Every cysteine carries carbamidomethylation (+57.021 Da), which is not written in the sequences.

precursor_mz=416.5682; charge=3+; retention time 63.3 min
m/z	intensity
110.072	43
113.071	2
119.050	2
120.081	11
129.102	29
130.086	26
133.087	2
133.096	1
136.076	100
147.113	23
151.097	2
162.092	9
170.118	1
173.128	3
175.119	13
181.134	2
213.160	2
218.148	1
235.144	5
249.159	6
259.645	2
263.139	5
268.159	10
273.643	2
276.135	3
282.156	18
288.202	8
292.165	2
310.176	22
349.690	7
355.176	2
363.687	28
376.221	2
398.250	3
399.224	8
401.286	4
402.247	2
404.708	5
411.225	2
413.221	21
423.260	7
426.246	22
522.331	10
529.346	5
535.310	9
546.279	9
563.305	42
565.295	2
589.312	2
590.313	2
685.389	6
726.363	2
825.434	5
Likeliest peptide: [+42.0106]-RLNHYVLYK, 80%
Observed mass: 1246.683 Da
Fragment ions: 110.072 = immonium H; 129.102 = y(1)-H2O+; 130.086 = y(1)-NH3+; 136.076 = immonium Y; 147.113 = y(1)+; 213.160 = int VL; 235.144 = int YV-CO; 263.139 = int YV; 273.643 = b(4)-NH3++; 282.156 = b(4)++; 292.165 = y(2)-H2O+; 310.176 = y(2)+; 355.176 = b(5)-NH3++; 363.687 = b(5)++; 376.221 = int YVL; 398.250 = a(3)+; 404.708 = b(6)-NH3++; 413.221 = b(6)++; 423.260 = y(3)+; 426.246 = b(3)+; 522.331 = y(4)+; 535.310 = a(4)+; 546.279 = b(4)-NH3+; 563.305 = b(4)+; 685.389 = y(5)+; 726.363 = b(5)+; 825.434 = b(6)+

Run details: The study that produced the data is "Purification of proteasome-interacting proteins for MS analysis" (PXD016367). This sample is of Homo sapiens origin. Sample conditions: strain: HCT116; material: cells; genotype: PSMD6-EGFP-3xFLAG knock-in (homozygous); treatment: formaldehyde cross-linking 0.2%; extract: anti-FLAG pull-down, FLAG peptide elution. Proteolysis: trypsin. Which instrument and fragmentation? Q Exactive and HCD.